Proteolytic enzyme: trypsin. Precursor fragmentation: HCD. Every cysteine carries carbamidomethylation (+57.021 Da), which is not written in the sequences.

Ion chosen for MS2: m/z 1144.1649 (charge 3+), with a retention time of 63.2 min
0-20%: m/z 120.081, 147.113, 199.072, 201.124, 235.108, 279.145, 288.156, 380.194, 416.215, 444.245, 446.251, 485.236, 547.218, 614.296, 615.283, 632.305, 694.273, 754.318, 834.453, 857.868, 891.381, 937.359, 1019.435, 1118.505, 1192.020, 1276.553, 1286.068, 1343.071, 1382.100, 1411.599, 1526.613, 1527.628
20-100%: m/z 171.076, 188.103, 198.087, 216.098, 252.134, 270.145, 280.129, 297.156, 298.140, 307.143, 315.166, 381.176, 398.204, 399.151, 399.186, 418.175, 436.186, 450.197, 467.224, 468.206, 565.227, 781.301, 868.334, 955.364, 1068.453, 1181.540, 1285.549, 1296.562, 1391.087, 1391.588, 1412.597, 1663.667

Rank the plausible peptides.
QSVTSFPDADAFHHQVHDDDLLSSSEEECK 0.99

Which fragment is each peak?
y24²⁺ iso1 at 1391.59, y2 at 307.14, b3-H2O at 297.16, y8 at 955.36, b2 at 216.10, b4-NH3 at 399.19, y24²⁺ at 1391.09, b2-H2O at 198.09, b3 at 315.17, y7 at 868.33, y4 at 565.23, y14 at 1663.67, y3-H2O at 418.18, y6 at 781.30, int(PDAD) at 399.15, b3-NH3 at 298.14, y11 at 1296.56, y3 at 436.19, a2 at 188.10, y9 at 1068.45, int(SVT-H2O) at 270.15, y12 iso1 at 1412.60, y10 at 1181.54, b4-H2O at 398.20, y12 at 1411.60, b5-H2O at 485.24, b6-H2O at 632.31, y1 at 147.11, y13 iso1 at 1527.63, F immonium at 120.08, b2-NH3 at 199.07, y5 at 694.27, y8-H2O at 937.36, int(VT) at 201.12, y4-H2O at 547.22, y20²⁺ at 1192.02, b4 at 416.22, y13 at 1526.61, int(SF) at 235.11, int(SVT) at 288.16

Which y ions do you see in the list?
y1, y2, y3, y4, y5, y6, y7, y8, y9, y10, y11, y12, y13, y14, y20 and y24.

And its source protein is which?
Emerin (EMD, P50402), residues 119 to 148.